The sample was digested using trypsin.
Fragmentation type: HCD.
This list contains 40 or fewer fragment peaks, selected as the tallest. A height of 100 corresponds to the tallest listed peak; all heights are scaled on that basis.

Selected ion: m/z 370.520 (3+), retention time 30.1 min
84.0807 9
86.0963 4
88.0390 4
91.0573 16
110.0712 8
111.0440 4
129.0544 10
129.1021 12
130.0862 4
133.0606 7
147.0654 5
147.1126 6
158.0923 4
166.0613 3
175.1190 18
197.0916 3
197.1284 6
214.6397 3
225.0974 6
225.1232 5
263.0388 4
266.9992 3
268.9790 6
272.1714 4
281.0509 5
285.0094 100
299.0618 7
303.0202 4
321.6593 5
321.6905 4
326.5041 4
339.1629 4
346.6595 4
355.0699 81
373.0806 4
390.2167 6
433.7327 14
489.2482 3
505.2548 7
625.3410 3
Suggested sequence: DQSHVDRPR (near certain)
Formula: C44H72N18O16 | Observed mass: 1108.538 Da | Order not shown by the fragments: D1-Q2, V5-D6
Annotated peaks:
m/z 88.0390: a1
m/z 110.0712: H immonium
m/z 158.0923: y1-NH3
m/z 175.1190: y1
m/z 214.6397: y3++
m/z 272.1714: y2
m/z 321.6905: y5++
m/z 390.2167: y6++
m/z 433.7327: y7++
m/z 489.2482: y8-NH3++
m/z 625.3410: y5-NH3